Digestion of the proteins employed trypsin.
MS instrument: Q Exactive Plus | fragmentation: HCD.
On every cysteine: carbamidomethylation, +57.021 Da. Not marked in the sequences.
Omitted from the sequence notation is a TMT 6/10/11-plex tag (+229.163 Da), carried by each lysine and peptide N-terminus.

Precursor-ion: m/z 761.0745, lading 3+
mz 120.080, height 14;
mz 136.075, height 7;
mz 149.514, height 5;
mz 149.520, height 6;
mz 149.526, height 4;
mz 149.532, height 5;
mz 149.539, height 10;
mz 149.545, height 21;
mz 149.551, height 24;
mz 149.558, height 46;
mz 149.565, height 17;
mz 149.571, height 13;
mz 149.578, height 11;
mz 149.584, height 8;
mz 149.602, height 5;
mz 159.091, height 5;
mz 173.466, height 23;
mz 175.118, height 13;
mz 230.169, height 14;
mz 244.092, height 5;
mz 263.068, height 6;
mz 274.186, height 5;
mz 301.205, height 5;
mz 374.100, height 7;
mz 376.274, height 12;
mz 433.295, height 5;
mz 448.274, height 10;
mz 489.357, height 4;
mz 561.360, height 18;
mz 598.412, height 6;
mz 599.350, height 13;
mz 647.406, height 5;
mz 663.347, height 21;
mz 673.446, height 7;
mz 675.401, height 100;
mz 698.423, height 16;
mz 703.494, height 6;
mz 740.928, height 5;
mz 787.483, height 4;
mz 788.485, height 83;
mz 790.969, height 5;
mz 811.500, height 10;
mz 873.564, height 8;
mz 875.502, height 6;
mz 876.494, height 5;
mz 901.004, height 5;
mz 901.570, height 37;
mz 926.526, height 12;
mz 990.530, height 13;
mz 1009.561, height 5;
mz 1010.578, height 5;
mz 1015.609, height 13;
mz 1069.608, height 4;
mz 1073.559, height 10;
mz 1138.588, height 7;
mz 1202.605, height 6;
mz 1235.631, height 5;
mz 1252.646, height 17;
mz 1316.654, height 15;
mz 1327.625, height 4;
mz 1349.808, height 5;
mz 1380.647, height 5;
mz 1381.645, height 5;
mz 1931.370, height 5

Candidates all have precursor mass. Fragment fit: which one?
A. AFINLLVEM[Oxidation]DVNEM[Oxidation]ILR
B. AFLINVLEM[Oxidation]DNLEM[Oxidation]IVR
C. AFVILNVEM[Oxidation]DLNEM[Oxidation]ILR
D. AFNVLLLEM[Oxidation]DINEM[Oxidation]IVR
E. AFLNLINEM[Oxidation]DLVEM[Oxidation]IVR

(E)
A count of matched b and y ions gives 8 for A, 7 for B, 3 for C, 5 for D and 13 for E.

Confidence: 99%
Annotation: imm. F at 120.080, y1 at 175.118, whole tag at 230.169, internal-NE at 244.092, internal-M[Oxidation]D at 263.068, y2 at 274.186, b1 at 301.205, b2 at 448.274, b3 at 561.360, y5-CH4SO at 599.350, a4 at 647.406, y5 at 663.347, b4 at 675.401, b5 at 788.485, y7-CH4SO at 811.500, y7 at 875.502, b6 at 901.570, y8-CH4SO at 926.526, y8 at 990.530, b7 at 1015.609, y9-CH4SO at 1073.559, y10-CH4SO at 1202.605, y11-CH4SO at 1316.654, y11 at 1380.647, y11 iso1 at 1381.645